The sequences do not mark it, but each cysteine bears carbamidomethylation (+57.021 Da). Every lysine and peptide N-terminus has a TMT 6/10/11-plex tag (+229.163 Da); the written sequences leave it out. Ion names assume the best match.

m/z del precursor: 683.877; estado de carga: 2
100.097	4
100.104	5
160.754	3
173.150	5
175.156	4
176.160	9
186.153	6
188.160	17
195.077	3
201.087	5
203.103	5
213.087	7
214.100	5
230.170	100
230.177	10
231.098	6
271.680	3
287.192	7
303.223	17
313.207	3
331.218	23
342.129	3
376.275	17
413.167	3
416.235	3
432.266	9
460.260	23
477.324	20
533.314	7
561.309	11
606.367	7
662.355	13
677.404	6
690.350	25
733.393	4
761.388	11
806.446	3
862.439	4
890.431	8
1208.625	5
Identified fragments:
* 201.087 = int. EA
* 203.103 = int. ET-CO
* 213.087 = int. ET-H2O
* 230.170 = intact tag
* 231.098 = int. ET
* 303.223 = a1
* 331.218 = b1
* 376.275 = y1
* 432.266 = a2
* 460.260 = b2
* 477.324 = y2
* 533.314 = a3
* 561.309 = b3
* 606.367 = y3
* 662.355 = a4
* 677.404 = y4
* 690.350 = b4
* 733.393 = a5
* 761.388 = b5
* 806.446 = y5
* 862.439 = a6
* 890.431 = b6
Potential peptides:
  TETEAETK [99%]
Chemical formula: C52[13C]8H101N11[15N]2O22
Calculated monoisotopic mass: 1365.7393 Da
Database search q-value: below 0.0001
Precursor neutral mass: 1365.739 Da

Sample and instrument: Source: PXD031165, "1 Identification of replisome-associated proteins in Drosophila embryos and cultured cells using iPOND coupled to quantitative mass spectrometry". The specimen is from Drosophila melanogaster. EdU pulse (about 10 min) or thymidine chase (30 min), formaldehyde fixation, click biotinylation, streptavidin capture; trypsin digestion, TMT10plex labelling, MudPIT LC-MS/MS on Exploris 480 (embryos) or Q Exactive HF (S2 cells), Proteome Discoverer search results. Experimental condition: material: whole embryos; time: 3-5 h after egg laying (post-MZT); extract: iPOND streptavidin pull-down of EdU-labelled nascent chromatin; multiplexed conditions: EdU pulse and thymidine chase replicates. Digestion protease: trypsin. Note that fragmentation was by HCD.